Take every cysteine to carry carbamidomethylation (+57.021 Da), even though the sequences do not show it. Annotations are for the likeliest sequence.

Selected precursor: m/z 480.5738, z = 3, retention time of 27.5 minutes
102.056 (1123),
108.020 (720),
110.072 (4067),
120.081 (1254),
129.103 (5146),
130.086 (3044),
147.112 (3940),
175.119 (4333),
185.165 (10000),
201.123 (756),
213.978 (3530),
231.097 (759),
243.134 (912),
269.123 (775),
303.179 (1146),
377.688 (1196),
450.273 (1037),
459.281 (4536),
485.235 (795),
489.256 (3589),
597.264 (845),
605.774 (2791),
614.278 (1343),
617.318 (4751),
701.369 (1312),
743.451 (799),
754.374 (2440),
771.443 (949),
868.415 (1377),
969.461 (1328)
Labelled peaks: [(102.06, "immonium E"), (110.07, "immonium H"), (175.12, "y1"), (185.17, "a2"), (231.10, "int ET"), (243.13, "int IE"), (303.18, "y2"), (377.69, "y5++"), (485.24, "y7++"), (489.26, "y3"), (614.28, "y9++"), (617.32, "y4"), (754.37, "y5"), (868.42, "y6"), (969.46, "y7")]
Putative IDs:
1) VIEETNHQWQR: 99%
Modifications: none | Elemental formula: C62H94N20O20 | Precursor mass error: +2.9 ppm | Matched intensity: 55% | Bonds covered: 8 of 10 | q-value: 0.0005 | Species: Dreissena polymorpha

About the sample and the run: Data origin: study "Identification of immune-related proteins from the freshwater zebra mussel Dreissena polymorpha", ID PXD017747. Sample from Dreissena polymorpha. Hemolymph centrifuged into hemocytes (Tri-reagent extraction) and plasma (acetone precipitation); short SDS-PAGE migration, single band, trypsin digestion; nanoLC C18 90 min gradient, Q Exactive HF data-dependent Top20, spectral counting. Cleavage enzyme: trypsin. Instrument = Q Exactive HF.